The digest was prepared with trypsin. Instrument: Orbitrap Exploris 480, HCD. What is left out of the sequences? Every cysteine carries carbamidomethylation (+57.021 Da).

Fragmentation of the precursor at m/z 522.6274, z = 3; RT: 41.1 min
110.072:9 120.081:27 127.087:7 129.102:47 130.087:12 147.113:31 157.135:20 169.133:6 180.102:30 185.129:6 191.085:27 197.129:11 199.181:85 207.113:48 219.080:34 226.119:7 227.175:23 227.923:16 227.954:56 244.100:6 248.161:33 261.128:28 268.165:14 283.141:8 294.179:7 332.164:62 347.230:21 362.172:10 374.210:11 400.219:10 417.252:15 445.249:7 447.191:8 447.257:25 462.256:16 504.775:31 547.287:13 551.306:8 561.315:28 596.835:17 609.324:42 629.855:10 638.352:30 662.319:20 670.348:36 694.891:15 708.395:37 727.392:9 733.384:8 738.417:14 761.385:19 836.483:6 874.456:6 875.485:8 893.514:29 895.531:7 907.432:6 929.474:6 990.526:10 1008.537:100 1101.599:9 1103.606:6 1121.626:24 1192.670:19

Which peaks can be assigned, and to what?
[(147.113, "y(1) +K"), (248.161, "y(2) +T"), (347.230, "y(3) +V"), (462.256, "y(4) +D"), (609.324, "y(5) +F"), (708.395, "y(6) +V"), (836.483, "y(7) +K"), (893.514, "y(8) +G"), (447.257, "y(8)++"), (1008.537, "y(9) +N[Deamidated]"), (504.775, "y(9)++"), (1121.626, "y(10) +I"), (561.315, "y(10)++"), (1192.670, "y(11) +A"), (596.835, "y(11)++"), (670.348, "y(12)++ +M[Oxidation]"), (227.175, "b(2) +IL"), (374.210, "b(3) +M[Oxidation]"), (445.249, "b(4) +A"), (129.102, "y(1)-H2O"), (130.087, "y(1)-NH3"), (990.526, "y(9)-H2O"), (1103.606, "y(10)-H2O"), (638.352, "y(12)-CH4SO++"), (199.181, "a(2)"), (417.252, "a(4)"), (157.135, "internal AI-CO"), (185.129, "internal AI"), (191.085, "internal M[Oxidation]A-CO"), (219.080, "internal M[Oxidation]A"), (261.128, "internal LM[Oxidation]"), (332.164, "internal LM[Oxidation]A"), (362.172, "internal VFD"), (400.219, "internal N[Deamidated]GKV"), (447.191, "internal M[Oxidation]AIN[Deamidated]"), (120.081, "Imm-F")]

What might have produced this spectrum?
ILM[Oxidation]AIN[Deamidated]GKVFDVTK (very strong, 99%)

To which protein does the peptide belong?
Membrane-associated progesterone receptor component 1 (Pgrmc1, O55022, Mus musculus), residues 89 to 102 (other genes whose proteins hold it: 1).

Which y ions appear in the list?
y1, y2, y3, y4, y5, y6, y7, y8, y9, y10, y11 and y12.